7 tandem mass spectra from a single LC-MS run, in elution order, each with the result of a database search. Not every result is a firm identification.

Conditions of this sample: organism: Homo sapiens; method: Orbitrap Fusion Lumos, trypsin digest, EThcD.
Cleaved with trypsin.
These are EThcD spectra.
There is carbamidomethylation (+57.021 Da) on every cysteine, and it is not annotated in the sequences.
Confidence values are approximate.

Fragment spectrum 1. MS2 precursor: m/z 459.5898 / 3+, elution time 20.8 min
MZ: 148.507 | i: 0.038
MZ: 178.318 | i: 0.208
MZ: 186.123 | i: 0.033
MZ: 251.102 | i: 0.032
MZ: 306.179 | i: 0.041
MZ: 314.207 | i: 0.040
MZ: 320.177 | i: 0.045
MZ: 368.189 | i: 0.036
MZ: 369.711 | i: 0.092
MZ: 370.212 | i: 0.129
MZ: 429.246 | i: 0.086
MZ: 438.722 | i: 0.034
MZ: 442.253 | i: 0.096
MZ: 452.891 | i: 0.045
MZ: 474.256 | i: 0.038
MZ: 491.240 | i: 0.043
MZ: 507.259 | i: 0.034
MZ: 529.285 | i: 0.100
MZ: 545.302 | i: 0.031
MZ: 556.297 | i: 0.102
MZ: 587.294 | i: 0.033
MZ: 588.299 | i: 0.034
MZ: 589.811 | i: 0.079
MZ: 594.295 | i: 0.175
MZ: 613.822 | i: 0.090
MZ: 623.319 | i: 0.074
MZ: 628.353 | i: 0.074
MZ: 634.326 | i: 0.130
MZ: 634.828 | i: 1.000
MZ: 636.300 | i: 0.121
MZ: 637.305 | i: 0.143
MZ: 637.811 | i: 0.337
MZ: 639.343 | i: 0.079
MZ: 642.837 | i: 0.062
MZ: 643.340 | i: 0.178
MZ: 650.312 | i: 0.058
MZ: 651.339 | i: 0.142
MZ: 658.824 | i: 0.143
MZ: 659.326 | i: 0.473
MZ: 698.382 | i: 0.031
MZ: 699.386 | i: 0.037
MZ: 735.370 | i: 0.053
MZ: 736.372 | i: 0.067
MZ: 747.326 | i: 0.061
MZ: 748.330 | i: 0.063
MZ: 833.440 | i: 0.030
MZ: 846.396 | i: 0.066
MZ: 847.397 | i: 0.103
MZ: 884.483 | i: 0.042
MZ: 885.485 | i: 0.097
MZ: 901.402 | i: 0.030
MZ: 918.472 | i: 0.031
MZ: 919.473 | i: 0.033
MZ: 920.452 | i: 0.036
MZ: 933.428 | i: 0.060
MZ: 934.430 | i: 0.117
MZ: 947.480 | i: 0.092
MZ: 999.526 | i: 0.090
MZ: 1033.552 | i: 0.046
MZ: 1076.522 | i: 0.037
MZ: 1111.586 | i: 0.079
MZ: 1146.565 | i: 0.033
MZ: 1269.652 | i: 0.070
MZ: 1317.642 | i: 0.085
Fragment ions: 589.811 -> y10^2+, 639.343 -> y11^2+, 1033.552 -> z9, 474.256 -> c4
Assignment: VVEESVHSHLLK
Confidence: 0.60

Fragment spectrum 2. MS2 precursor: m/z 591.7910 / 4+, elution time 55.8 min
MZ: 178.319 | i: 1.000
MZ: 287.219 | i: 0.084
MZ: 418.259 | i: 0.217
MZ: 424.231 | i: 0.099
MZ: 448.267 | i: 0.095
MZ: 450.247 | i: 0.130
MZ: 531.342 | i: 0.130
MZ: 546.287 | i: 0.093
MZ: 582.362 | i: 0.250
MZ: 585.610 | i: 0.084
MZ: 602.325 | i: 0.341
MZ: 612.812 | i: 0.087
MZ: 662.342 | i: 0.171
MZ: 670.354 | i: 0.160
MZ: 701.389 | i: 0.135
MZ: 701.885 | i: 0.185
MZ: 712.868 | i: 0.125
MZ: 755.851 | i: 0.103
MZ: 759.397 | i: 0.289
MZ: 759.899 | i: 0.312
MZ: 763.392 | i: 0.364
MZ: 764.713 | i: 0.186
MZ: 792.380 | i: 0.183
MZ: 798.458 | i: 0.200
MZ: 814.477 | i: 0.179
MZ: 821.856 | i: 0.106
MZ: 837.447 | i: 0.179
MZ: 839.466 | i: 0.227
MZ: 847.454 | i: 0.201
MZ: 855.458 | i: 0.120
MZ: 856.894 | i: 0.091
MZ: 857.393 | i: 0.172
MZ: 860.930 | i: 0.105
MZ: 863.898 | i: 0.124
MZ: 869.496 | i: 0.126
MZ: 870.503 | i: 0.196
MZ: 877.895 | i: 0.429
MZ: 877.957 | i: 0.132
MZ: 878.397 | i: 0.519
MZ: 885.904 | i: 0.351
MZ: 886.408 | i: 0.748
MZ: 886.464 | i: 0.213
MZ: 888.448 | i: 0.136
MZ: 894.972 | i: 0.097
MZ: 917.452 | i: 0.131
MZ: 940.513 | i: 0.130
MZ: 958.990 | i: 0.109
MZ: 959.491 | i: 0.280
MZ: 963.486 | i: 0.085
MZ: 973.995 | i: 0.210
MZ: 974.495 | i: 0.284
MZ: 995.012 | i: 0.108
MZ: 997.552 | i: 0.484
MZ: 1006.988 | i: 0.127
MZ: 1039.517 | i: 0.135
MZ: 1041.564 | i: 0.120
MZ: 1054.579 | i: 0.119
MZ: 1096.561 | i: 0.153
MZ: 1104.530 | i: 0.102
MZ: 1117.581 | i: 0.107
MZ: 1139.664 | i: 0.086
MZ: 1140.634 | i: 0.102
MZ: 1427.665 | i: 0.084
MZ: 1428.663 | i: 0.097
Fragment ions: -
Assignment: not identified

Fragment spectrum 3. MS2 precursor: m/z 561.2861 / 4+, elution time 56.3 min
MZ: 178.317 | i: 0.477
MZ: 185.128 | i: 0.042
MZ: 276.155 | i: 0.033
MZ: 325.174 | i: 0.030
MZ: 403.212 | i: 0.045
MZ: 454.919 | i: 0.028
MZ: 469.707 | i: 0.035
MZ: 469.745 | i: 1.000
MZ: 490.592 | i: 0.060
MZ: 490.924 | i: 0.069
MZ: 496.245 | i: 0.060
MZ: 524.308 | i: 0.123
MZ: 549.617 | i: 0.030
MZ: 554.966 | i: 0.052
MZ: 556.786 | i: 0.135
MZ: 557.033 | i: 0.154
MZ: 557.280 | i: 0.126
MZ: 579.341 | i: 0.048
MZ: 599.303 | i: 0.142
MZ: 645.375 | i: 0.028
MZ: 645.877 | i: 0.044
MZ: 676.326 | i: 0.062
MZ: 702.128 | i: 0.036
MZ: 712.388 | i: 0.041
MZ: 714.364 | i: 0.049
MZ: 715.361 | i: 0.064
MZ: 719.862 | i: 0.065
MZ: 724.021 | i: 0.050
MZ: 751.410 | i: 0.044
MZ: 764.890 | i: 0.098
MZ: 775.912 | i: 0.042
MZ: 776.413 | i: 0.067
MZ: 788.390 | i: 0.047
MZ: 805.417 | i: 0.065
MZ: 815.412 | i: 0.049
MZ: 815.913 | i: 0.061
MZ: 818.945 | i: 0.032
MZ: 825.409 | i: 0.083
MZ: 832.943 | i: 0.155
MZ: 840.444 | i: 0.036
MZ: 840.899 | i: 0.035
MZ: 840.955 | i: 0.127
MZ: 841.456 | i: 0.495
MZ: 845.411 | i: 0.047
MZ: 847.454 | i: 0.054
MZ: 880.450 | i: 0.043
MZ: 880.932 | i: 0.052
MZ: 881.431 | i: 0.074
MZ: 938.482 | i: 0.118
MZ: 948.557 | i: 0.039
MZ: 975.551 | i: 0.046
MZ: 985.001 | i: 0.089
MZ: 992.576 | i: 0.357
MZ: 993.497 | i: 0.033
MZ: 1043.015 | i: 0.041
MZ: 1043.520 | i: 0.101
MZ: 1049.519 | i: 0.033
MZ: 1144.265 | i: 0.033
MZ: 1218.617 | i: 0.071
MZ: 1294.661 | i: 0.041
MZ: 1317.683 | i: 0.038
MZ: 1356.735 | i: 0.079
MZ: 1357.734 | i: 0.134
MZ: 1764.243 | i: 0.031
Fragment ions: 805.417 -> z8, 403.212 -> z8^2+, 714.364 -> z14^2+, 764.890 -> z15^2+, 815.412 -> z16^2+, 985.001 -> z19^2+, 1049.519 -> z20^2+, 715.361 -> c6, 1294.661 -> c11, 719.862 -> c13^2+, 788.390 -> c14^2+, 845.411 -> c16^2+, 880.932 -> c17^2+, 1043.015 -> c20^2+, 556.786 -> prec-H2O^4+, 557.033 -> prec-NH3^4+, 557.280 -> prec-NH3^4+ 13C, 815.913 -> z16^2+ 13C, 881.431 -> c17^2+ 13C, 1043.520 -> c20^2+ 13C
Assignment: QELPETTLDHLSGHGGAQPVR
Confidence: 0.99
Error: +0.7 ppm
Order taken from the database: L3-E5, L8-L11, S12-G13, Q18-V20

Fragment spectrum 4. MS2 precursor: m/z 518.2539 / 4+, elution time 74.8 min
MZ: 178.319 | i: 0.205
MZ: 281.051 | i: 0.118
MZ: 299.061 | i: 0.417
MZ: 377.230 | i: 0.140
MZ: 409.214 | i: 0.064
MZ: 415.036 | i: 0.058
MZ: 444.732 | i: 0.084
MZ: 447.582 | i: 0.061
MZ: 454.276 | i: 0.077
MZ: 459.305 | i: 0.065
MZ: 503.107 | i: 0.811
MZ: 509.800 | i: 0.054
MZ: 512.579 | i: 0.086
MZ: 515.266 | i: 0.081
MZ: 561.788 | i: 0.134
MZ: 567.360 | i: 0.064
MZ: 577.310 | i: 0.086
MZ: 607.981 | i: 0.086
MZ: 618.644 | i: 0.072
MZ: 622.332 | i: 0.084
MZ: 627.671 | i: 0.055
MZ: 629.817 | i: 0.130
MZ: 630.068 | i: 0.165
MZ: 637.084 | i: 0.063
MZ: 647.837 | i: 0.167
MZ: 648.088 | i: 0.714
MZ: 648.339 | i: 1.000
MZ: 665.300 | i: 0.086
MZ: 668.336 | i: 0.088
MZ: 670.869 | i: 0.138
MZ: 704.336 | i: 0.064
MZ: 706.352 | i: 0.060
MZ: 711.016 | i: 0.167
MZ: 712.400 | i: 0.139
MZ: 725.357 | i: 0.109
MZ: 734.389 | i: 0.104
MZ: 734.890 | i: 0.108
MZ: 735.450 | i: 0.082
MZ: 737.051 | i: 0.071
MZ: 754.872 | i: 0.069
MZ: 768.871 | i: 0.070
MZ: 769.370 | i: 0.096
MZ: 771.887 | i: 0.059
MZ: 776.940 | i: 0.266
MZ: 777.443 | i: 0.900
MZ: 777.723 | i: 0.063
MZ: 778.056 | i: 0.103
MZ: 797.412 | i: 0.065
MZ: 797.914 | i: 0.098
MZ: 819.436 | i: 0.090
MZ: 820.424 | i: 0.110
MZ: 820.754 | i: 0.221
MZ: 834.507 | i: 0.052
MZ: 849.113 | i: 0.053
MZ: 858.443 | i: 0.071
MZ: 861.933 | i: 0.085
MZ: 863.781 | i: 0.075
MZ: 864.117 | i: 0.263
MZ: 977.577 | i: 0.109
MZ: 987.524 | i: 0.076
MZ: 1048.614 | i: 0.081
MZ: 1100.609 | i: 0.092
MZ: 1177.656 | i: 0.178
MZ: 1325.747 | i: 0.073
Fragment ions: -
Assignment: no confident match

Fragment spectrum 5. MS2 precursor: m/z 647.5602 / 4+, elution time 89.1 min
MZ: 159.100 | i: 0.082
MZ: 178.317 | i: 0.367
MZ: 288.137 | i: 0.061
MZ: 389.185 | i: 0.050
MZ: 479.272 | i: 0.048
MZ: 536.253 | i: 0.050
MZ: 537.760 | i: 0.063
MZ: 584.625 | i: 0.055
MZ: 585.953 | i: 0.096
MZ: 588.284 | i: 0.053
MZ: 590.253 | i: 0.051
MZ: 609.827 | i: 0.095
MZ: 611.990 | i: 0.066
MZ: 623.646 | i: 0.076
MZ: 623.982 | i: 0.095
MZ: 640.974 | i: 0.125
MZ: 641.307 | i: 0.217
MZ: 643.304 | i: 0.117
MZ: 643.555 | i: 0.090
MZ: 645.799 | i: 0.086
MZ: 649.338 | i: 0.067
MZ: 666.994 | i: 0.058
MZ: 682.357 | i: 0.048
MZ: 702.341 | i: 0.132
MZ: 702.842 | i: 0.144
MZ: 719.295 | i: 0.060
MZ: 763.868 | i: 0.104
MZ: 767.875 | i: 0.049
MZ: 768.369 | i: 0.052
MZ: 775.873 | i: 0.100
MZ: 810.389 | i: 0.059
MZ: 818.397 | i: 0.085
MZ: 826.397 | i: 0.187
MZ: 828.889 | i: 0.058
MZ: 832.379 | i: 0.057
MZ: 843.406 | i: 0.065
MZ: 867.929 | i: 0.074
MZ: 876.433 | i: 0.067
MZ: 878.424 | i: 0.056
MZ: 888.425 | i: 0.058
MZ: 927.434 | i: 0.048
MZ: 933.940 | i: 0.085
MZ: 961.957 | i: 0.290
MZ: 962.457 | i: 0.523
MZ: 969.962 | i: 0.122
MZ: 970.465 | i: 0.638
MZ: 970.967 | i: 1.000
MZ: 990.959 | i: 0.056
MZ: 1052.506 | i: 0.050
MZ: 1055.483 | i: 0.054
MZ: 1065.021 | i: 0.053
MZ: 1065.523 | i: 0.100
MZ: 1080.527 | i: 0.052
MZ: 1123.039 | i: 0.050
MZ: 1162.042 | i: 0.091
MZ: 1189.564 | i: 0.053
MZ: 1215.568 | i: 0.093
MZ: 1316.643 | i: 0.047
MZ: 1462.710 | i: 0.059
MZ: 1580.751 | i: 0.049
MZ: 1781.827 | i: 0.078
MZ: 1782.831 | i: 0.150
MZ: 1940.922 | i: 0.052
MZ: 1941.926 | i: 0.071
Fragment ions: 590.253 -> y5, 719.295 -> y6, 832.379 -> y7, 159.100 -> z1, 990.959 -> z18^2+, 1055.483 -> z19^2+, 1162.042 -> z21^2+, 828.889 -> b15^2+, 878.424 -> b16^2+, 585.953 -> b16^3+, 623.646 -> b17^3+, 479.272 -> c4, 763.868 -> c14^2+, 1065.021 -> c19^2+, 1215.568 -> c22^2+, 643.304 -> prec-NH3^4+, 623.982 -> b17^3+ 13C, 643.555 -> prec-NH3^4+ 13C, 1065.523 -> c19^2+ 13C
Assignment: TFRGEAGRGDADYLFVLENDEGR
Confidence: 0.98
Error: +0.7 ppm
Order taken from the database: T1-F2, R3-G4, A6-L14, D20-G22

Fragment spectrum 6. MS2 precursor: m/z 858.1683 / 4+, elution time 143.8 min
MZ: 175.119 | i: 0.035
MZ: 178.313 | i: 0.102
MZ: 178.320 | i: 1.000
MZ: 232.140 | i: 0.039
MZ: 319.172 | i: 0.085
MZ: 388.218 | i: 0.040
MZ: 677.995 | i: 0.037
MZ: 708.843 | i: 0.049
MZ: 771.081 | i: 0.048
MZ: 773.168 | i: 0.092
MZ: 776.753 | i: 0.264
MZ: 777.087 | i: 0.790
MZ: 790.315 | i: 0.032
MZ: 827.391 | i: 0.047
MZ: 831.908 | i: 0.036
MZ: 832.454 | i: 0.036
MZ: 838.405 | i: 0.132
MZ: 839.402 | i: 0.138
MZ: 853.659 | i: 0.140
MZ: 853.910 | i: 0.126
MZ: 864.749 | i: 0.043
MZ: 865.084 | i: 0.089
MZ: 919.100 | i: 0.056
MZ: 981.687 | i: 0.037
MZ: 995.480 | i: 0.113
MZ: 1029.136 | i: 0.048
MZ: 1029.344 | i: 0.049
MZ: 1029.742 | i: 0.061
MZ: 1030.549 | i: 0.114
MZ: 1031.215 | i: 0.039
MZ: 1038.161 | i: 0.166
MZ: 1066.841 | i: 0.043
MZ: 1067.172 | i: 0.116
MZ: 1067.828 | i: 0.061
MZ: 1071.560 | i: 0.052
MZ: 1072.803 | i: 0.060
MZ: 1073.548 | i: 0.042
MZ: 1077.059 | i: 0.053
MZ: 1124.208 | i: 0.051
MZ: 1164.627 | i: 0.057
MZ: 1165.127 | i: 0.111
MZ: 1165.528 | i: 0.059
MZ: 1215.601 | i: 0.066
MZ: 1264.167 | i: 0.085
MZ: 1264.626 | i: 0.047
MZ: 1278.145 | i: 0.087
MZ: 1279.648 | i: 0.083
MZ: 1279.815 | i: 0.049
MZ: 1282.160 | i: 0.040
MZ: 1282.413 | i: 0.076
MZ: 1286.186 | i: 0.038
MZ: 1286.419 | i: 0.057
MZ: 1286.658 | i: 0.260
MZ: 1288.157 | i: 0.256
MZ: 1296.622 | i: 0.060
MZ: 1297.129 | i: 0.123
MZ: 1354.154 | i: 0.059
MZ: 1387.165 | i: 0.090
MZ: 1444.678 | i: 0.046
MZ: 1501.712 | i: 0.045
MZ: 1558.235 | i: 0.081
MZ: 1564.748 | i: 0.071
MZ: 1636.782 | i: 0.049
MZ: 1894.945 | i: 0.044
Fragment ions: 175.119 -> y1, 232.140 -> y2, 319.172 -> y3, 838.405 -> y7, 1894.945 -> z16, 1296.622 -> b22^2+, 864.749 -> b22^3+, 919.100 -> b23^3+, 1066.841 -> b27^3+, 388.218 -> c4, 839.402 -> c8, 1165.528 -> c10, 1564.748 -> c26^2+, 1636.782 -> c28^2+, 1279.648 -> z11+H, 853.659 -> prec-H2O^4+, 853.910 -> prec-NH3^4+, 865.084 -> b22^3+ 13C, 1067.172 -> b27^3+ 13C, 1297.129 -> b22^2+ 13C
Assignment: VAEAHAENYYDKQVPWYALETLYDLQSGR
Confidence: 0.80

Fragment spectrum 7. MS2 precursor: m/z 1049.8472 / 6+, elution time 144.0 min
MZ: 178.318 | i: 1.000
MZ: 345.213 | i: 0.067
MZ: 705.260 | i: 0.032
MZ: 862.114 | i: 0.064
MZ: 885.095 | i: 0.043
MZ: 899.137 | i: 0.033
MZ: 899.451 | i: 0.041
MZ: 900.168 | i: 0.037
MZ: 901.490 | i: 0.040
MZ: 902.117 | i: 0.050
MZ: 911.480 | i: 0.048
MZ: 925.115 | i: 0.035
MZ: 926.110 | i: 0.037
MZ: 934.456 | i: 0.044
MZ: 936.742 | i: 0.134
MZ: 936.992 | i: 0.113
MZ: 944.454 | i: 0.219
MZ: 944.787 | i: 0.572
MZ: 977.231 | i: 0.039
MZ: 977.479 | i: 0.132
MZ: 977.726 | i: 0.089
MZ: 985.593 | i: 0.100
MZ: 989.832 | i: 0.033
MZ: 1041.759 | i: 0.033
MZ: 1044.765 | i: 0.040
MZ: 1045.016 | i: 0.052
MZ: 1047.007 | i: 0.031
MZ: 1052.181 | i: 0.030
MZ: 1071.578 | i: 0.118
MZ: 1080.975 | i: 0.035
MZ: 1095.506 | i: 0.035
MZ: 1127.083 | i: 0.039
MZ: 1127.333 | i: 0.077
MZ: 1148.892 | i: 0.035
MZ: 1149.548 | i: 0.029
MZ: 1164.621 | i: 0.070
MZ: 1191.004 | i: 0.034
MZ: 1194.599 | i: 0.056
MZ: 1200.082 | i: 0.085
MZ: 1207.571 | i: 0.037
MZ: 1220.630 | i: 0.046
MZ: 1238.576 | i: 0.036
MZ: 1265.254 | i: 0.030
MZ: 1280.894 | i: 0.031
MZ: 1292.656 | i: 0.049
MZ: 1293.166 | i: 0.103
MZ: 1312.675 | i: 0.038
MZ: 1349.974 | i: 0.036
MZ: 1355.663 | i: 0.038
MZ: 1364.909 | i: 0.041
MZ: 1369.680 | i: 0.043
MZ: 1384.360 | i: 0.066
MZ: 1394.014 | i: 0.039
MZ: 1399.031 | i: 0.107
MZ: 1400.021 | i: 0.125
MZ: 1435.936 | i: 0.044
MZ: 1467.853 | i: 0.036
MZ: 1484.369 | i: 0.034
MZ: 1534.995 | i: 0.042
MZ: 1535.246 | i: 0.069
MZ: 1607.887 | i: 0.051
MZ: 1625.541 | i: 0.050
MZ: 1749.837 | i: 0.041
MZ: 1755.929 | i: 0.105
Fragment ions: -
Assignment: not identified